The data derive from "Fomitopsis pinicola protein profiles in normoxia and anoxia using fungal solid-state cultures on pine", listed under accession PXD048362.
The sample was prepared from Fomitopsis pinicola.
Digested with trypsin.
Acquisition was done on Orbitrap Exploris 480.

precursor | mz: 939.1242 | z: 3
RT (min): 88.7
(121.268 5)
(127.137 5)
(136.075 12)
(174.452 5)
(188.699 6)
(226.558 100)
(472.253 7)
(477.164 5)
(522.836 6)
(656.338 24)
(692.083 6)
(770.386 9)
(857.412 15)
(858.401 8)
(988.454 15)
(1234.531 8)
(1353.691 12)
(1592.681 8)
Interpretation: SGITTNAIAPALIEETNMMSNPSPEAR
Estimated confidence: tentative
Precursor neutral mass: 2814.351 Da
Peak identities:
- y(6), 656.338
- y(8), 857.412
- y(9), 988.454
- y(7), 770.386
- y(14), 1592.681
- y(4), 472.253